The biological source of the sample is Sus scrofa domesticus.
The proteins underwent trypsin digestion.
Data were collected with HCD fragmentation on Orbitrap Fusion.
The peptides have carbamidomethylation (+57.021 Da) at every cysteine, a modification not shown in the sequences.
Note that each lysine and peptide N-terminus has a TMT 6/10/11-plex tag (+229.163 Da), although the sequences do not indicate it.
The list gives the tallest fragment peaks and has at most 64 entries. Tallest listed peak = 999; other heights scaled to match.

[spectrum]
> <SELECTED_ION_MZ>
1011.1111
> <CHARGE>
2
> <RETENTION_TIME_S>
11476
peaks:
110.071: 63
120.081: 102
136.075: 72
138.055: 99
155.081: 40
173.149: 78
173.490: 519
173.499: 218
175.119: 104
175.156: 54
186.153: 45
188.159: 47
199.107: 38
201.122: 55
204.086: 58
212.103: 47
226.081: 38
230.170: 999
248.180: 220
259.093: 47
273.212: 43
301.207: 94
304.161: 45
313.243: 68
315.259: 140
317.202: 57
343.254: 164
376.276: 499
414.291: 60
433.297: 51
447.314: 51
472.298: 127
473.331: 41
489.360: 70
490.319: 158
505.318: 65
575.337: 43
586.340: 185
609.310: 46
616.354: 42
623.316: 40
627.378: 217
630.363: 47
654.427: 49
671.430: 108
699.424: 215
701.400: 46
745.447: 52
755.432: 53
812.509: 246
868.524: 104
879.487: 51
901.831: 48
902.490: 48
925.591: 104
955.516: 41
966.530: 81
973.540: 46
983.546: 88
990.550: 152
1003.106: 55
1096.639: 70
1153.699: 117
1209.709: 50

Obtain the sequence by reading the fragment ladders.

The precursor appears at m/z 1011.1111 with charge 2+; its neutral mass is 2020.208 Da.

y ladder, starting at 19.018 for water plus a proton, read from the C-terminus:
y1 376.276: +357.258 = K(+229.16)
y2 490.319: +114.043 = N
y3 627.378: +137.059 = H
y4 755.432: +128.054 = Q
y5 868.524: +113.092 = L/I
y6 983.546: +115.022 = D
y7 1096.639: +113.093 = L/I
y8 1209.709: +113.070 = L/I
Gap between the last y ion and the whole peptide (MH+): 811.51 = a stretch that the mass alone does not identify

b ladder (N-terminus first), start = proton (1.007):
b1 343.254: +342.247 = L/I with the terminal +229.16
b2 472.298: +129.044 = E
b3 586.340: +114.042 = N
b4 699.424: +113.084 = L/I
b5 812.509: +113.085 = L/I
b6 925.591: +113.082 = L/I
b8 1153.699: +228.108 = possibly D + L/I, or E + V, or M + P

The matching sequence is LENLLLLDLQHNK, which has a calculated mass of 2020.209 Da. Note that the steps do not separate L from I.

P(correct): 99%
Identified fragments: immonium H (110.071) | whole tag (230.170) | a1 (315.259) | b1 (343.254) | y1 (376.276) | b2 (472.298) | y2 (490.319) | b3 (586.340) | y3 (627.378) | a4 (671.430) | b4 (699.424) | y4 (755.432) | b5 (812.509) | y5 (868.524) | b6 (925.591) | y6-NH3 (966.530) | y6 (983.546) | y7 (1096.639) | b8 (1153.699) | y8 (1209.709)